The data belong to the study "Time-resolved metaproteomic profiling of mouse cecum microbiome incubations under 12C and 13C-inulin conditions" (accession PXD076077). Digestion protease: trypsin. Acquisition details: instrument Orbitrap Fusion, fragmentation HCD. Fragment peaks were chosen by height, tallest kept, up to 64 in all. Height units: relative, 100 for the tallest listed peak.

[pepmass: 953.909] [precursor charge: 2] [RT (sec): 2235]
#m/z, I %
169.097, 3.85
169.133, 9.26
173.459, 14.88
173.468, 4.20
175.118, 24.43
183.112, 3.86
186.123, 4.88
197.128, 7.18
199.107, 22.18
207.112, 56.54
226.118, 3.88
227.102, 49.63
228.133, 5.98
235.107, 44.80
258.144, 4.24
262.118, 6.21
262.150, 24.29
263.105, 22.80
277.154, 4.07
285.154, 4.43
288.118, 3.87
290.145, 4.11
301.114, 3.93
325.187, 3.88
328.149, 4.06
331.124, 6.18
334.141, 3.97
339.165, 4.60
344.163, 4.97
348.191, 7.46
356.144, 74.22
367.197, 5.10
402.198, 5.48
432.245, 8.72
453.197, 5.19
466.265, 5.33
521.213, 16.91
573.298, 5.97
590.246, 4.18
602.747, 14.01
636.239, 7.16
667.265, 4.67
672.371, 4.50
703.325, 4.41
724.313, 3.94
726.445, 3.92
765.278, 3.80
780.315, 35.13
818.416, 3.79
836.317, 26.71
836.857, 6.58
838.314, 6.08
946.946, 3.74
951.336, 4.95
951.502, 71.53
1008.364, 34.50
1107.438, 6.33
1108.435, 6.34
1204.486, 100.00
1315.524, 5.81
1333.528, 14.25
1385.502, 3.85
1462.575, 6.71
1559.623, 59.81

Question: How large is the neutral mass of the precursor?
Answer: Taking the proton mass 1.00728 off the m/z and then multiplying by 2 gives 1905.803 Da.

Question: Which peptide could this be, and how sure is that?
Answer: AYIPEEPVGDAEDC[Carbamidomethyl]ADR
Reliability: confident
Close rivals: none

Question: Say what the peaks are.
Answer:
m/z 169.13: PV-28 internal
m/z 175.12: y1
m/z 197.13: PV internal
m/z 199.11: PE-28 internal
m/z 207.11: a2
m/z 227.10: PE internal
m/z 235.11: b2
m/z 277.15: YI internal
m/z 290.15: y2
m/z 348.19: b3
m/z 356.14: PEE internal
m/z 453.20: PEEP internal
m/z 521.21: y4
m/z 602.75: y11^2
m/z 636.24: y5
m/z 667.27: y12^2
m/z 703.33: b6
m/z 765.28: y6
m/z 780.32: y14^2
m/z 836.32: y7
m/z 836.86: y15^2
m/z 951.34: y8
m/z 1008.36: y9
m/z 1107.44: y10
m/z 1108.44: y10 iso1
m/z 1204.49: y11
m/z 1315.52: y12-18
m/z 1333.53: y12
m/z 1462.58: y13
m/z 1559.62: y14

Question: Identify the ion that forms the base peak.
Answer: m/z 1204.486 is labelled y11, which refers to the last 11 residues (PVGDAEDCADR), charge 1+.

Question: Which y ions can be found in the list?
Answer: y1, y2, y4, y5, y6, y7, y8, y9, y10, y11, y12, y13, y14 and y15.